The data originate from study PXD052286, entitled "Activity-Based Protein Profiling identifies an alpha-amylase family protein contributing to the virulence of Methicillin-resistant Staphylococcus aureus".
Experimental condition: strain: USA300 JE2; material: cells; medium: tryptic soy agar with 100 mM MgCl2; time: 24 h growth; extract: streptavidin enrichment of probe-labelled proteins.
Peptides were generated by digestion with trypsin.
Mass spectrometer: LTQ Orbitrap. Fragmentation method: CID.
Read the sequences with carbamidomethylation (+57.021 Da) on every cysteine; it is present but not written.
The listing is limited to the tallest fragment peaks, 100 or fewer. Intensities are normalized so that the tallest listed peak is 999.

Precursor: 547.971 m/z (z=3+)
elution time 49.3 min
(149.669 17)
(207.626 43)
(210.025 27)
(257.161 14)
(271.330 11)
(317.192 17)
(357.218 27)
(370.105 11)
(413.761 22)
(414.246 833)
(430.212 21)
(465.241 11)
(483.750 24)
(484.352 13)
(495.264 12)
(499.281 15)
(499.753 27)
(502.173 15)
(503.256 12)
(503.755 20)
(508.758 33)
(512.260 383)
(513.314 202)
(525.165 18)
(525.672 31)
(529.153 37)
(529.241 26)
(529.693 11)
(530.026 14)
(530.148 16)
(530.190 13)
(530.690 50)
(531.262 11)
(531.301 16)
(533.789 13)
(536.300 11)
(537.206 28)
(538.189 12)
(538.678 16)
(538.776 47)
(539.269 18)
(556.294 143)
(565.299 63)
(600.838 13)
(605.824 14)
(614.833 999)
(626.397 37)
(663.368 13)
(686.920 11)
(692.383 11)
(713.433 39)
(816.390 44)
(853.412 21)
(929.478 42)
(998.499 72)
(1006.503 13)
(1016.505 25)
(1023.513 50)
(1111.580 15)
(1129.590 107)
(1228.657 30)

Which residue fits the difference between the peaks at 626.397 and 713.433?
The gap equals 87.036 and corresponds to serine (S), which has a residue mass of 87.032.

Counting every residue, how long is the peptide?
17 residues long.

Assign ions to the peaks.
207.626 y4++
257.161 y5++
317.192 y3
357.218 y7++
413.761 y8++
414.246 y4
430.212 b5
513.314 y5
531.262 b6
626.397 y6
663.368 y13-H2O++
713.433 y7
816.390 b9
929.478 b10
998.499 b11-H2O
1016.505 b11
1111.580 b12-H2O
1129.590 b12
1228.657 b13

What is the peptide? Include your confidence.
AGLGMTDGILSLVPAAR
ID confidence: 0.99
Also possible: -

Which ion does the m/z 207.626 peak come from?
m/z 207.626 is y4++: the last 4 residues (PAAR), charge 2+.

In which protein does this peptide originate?
Uracil phosphoribosyltransferase (upp, P67395), residues 80 to 96.

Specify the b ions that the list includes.
b5, b6, b9, b10, b11, b12 and b13.

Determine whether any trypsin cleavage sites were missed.
None present.